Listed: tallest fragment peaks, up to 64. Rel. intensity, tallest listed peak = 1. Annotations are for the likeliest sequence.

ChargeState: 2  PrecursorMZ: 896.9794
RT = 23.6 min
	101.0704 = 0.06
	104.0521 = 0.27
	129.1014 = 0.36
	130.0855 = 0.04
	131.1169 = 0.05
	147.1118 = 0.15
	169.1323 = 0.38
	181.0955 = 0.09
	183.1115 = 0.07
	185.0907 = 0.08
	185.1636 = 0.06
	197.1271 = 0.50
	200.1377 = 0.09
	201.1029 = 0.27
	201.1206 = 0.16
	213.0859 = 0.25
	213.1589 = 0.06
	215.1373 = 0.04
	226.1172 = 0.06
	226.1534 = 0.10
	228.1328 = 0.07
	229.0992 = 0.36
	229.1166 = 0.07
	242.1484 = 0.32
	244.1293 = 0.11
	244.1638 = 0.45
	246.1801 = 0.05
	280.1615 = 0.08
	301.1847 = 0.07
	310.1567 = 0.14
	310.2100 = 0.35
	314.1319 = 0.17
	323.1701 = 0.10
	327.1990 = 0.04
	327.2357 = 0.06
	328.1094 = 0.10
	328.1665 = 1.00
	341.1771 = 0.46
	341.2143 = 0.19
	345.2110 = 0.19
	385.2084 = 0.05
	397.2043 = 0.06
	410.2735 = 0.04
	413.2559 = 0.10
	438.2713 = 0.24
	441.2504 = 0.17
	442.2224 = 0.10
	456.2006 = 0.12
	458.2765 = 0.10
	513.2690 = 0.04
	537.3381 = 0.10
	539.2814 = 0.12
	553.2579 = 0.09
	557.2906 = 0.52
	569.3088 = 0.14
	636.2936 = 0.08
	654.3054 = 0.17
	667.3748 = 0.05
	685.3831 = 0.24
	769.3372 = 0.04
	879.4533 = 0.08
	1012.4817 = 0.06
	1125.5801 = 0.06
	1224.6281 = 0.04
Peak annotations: 147.1118: y1; 244.1638: y2; 345.2110: y3; 557.2906: y5; 685.3831: y6; 1012.4817: y9; 1125.5801: y10; 1224.6281: y11; 229.0992: b2; 328.1665: b3; 441.2504: b4; 569.3088: b5; 129.1014: y1-H2O; 130.0855: y1-NH3; 226.1534: y2-H2O; 327.1990: y3-H2O; 442.2224: y4-H2O; 539.2814: y5-H2O; 667.3748: y6-H2O; 310.1567: b3-H2O; 879.4533: b8-NH3; 201.1029: a2; 413.2559: a4; 169.1323: int PV-CO; 185.0907: int DP-CO; 185.1636: int VL-CO; 197.1271: int PV; 200.1377: int QV-CO; 201.1206: int ID-CO; 213.0859: int DP; 213.1589: int VL; 228.1328: int QV; 229.1166: int ID; 242.1484: int LQ; 244.1293: int DK; 310.2100: int PVL; 314.1319: int PDT; 328.1094: int DPD; 341.1771: int PDK; 341.2143: int VLQ; 438.2713: int PVLQ; 537.3381: int PVLQV; 553.2579: int PDKPD; 654.3054: int PDKPDT; 101.0704: immonium Q; 104.0521: immonium M
Putative peptide: MPVLQVIDPDKPDTPK (confidence 0.99)
Modifications: none; Formula: C80H133N19O25S; Error: +0.1 ppm; Matched intensity: 88%; Cleavages seen: 11 of 15; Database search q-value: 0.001; Neutral mass: 1791.944 Da

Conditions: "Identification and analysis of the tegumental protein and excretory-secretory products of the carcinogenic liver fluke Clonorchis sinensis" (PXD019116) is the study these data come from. The study covers Rattus norvegicus and Clonorchis sinensis. Sample conditions: time: adult stage. Protein cleavage by trypsin. The instrument in this experiment was LTQ Orbitrap Elite.